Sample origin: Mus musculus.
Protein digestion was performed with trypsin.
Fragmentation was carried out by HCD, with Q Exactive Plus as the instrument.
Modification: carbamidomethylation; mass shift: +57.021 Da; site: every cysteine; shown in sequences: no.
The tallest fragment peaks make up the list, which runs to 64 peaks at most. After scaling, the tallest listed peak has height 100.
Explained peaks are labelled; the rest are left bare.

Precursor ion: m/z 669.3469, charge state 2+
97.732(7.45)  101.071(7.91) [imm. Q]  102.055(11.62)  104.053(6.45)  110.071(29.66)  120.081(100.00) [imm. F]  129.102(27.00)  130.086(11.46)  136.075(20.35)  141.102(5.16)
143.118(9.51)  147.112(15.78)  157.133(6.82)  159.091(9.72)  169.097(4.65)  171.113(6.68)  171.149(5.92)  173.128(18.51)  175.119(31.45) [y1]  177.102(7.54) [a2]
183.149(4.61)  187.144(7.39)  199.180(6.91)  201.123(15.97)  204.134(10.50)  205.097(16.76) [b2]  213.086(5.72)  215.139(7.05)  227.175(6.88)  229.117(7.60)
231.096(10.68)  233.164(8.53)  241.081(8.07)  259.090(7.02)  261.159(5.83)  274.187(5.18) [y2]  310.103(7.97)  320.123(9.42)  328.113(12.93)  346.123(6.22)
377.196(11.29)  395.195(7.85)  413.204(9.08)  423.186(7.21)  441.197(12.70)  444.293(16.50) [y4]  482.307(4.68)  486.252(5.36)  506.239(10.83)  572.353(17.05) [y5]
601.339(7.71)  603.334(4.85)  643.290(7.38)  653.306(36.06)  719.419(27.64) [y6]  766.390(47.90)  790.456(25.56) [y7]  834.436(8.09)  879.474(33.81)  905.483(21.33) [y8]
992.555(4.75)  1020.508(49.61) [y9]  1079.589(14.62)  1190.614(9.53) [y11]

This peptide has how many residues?
Number of residues: 12.

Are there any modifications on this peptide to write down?
No reportable modification.

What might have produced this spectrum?
FGIDDAFQGLVR (near certain)
Apparently also in the isolation window: EESLLLFEAMR/2 at m/z 669.34, with b2 259.090, b3 346.123, y3 377.196, y4 506.239, y5 653.306, y6 766.390, y7 879.474, y8 992.555, y9 1079.589